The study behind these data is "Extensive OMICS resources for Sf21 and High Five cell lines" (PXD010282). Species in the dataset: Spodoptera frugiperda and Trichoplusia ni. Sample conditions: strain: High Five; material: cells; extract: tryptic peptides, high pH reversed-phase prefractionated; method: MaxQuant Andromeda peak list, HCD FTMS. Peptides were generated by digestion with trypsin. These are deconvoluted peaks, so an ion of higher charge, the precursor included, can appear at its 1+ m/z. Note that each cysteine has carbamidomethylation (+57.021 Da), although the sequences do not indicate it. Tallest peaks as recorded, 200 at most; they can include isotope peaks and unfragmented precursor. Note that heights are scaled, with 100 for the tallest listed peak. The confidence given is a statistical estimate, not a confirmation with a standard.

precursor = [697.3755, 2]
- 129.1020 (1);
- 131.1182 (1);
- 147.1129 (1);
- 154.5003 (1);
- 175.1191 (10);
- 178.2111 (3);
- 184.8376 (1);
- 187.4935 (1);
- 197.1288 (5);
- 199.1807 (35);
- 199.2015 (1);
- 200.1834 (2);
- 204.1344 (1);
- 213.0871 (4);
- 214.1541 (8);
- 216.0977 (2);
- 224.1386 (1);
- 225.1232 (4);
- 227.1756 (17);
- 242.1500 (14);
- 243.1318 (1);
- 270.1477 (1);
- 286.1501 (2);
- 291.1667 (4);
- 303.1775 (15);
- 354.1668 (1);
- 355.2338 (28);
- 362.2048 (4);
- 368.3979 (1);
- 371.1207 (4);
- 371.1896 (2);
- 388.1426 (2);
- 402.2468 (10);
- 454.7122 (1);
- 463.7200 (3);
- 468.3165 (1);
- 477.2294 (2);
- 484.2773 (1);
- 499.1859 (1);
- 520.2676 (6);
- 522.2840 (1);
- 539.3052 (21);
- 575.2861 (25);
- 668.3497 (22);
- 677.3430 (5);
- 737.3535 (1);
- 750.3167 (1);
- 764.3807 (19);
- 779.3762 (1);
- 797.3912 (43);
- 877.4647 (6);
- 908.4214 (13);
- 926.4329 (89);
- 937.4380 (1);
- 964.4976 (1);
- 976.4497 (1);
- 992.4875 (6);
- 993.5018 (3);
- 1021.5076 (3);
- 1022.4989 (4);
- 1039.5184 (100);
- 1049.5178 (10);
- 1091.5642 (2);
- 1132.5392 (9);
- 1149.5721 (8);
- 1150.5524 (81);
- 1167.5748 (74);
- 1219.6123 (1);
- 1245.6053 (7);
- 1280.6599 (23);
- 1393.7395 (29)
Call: LLQLEEEHVQR (very strong)
Mods: none
Monoisotopic mass: 1392.7361 Da
Error: +0.2 ppm
Explained intensity: 86%
Backbone bonds with an ion: 10 of 10
Measured neutral mass: 1392.736 Da
Residues the ladder does not order: none
Labelled peaks: {"175.1191": "y1", "199.1807": "a2", "200.1834": "a2 isotope", "214.1541": "internal LQ-CO", "225.1232": "internal LE-H2O", "227.1756": "b2", "242.1500": "internal LQ", "243.1318": "internal LE", "286.1501": "y2-NH3", "303.1775": "y2", "355.2338": "b3", "371.1896": "internal QLE", "402.2468": "y3", "454.7122": "y7-H2O 2+", "463.7200": "y7 2+", "468.3165": "b4", "484.2773": "internal LQLE", "520.2676": "y8 2+", "522.2840": "y4-NH3", "539.3052": "y4", "575.2861": "y9-H2O 2+", "668.3497": "y5", "779.3762": "y6-H2O", "797.3912": "y6", "908.4214": "y7-H2O", "926.4329": "y7", "1021.5076": "y8-H2O", "1022.4989": "y8-NH3", "1039.5184": "y8", "1091.5642": "b9", "1149.5721": "y9-H2O", "1150.5524": "y9-NH3", "1167.5748": "y9", "1280.6599": "y10", "1393.7395": "precursor"}